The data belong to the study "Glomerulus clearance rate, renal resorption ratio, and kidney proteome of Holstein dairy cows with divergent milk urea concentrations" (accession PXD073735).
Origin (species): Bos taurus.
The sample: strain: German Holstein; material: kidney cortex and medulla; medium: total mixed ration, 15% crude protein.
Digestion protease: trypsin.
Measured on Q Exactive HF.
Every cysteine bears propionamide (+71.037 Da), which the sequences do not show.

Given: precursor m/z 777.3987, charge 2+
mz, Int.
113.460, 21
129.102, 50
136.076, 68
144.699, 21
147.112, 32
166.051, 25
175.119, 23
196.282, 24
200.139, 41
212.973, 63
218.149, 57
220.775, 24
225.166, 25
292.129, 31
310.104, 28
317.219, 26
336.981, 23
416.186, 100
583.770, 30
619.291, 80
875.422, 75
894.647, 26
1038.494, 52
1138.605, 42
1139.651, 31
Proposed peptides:
  RGSN(deam)ATSSLYQAVAK (98%)
PTMs: deamidation on N4; Formula: C65H108N20O24; Error: -1.1 ppm; Explained intensity: 67%; Bonds covered: 7 of 14; Observed mass: 1552.783 Da
What each peak is: 147.112: y1 | 218.149: y2 | 317.219: y3 | 1138.605: y11 | 416.186: b4 | 875.422: b9 | 1038.494: b10 | 583.770: b11(2+) | 619.291: b12(2+) | 129.102: y1-H2O | 200.139: y2-H2O | 292.129: int(YQ) | 136.076: immonium Y